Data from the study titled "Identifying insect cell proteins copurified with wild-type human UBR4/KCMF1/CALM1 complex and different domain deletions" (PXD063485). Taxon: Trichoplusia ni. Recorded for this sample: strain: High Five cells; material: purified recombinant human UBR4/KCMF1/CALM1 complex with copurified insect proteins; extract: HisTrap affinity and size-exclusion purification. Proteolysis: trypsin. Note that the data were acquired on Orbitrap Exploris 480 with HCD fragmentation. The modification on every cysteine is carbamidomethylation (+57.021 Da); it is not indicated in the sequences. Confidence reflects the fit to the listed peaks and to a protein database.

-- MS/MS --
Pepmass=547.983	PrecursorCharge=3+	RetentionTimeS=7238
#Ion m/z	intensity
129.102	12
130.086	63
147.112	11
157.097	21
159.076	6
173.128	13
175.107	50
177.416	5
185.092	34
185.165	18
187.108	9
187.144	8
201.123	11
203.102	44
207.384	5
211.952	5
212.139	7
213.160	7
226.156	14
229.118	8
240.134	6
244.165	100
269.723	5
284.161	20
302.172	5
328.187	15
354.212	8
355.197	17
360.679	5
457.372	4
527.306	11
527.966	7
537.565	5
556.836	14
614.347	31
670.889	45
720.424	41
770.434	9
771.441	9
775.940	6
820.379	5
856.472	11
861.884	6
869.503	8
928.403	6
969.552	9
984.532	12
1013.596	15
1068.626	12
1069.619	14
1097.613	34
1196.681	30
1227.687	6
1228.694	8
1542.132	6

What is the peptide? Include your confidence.
* TTVLDVMQRLLQPK: secure

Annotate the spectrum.
147.112 -> y1; 244.165 -> y2; 1013.596 -> y8; 556.836 -> y9²⁺; 1227.687 -> y10; 614.347 -> y10²⁺; 670.889 -> y11²⁺; 720.424 -> y12²⁺; 203.102 -> b2; 302.172 -> b3; 129.102 -> y1-H2O; 130.086 -> y1-NH3; 226.156 -> y2-H2O; 354.212 -> y3-H2O; 355.197 -> y3-NH3; 185.092 -> b2-H2O; 284.161 -> b3-H2O; 175.107 -> a2; 173.128 -> internal TV-CO; 185.165 -> internal VL-CO; 201.123 -> internal TV; 213.160 -> internal VL; 229.118 -> internal LD; 328.187 -> internal VLD; 1228.694 -> y10 iso1

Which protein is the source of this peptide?
Tubulin gamma chain (LOC113497039, A0A7E5VVX2), residues 291 to 304.

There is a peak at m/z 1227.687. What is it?
m/z: 1227.687 | Ion: y10 | Description: the last 10 residues (DVMQRLLQPK), charge 1+

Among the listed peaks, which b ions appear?
b2 and b3.